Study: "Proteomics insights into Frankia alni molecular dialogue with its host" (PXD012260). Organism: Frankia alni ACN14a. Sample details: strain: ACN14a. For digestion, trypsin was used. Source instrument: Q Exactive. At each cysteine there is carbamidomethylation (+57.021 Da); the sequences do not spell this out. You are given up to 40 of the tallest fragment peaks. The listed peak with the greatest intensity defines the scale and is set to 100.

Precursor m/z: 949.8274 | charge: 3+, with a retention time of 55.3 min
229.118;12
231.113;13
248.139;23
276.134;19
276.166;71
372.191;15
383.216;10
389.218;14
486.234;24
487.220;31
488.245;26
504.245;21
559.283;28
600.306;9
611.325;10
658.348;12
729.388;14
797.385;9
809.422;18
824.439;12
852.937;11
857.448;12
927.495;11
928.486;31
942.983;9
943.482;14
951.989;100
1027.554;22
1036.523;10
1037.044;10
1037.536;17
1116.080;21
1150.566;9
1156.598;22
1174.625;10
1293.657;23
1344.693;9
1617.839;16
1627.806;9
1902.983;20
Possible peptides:
#1 QFLDIGTGIPTSPNLHEVAQAVAPDTR - 0.90
#2 QFLDIGTGIPTSPNLHEVAQGIAPDTR - 0.05
PTMs: none | Elemental formula: C125H199N35O41 | Calculated mass: 2846.4563 Da | Backbone bonds with an ion: 18 of 26 | Source protein: Methyltransferase (FRAAL0617, Q0RT12) | Organism: Frankia alni | Observed mass: 2846.460 Da
Peak annotations (top candidate): y2 = 276.166; y4 = 488.245; y5 = 559.283; y6 = 658.348; y7 = 729.388; y8 = 857.448; y9 = 928.486; y10 = 1027.554; y11 = 1156.598; y12 = 1293.657; y15 = 1617.839; y15^2 = 809.422; y16^2 = 852.937; y18 = 1902.983; y18^2 = 951.989; y20^2 = 1037.044; y22^2 = 1116.080; b2 = 276.134; b3 = 389.218; b4 = 504.245; y18-H2O^2 = 942.983; y18-NH3^2 = 943.482; b3-NH3 = 372.191; b4-H2O = 486.234; b4-NH3 = 487.220; b5-NH3 = 600.306; b9-H2O = 927.495; a2 = 248.139; internal LD = 229.118; y20^2 13C = 1037.536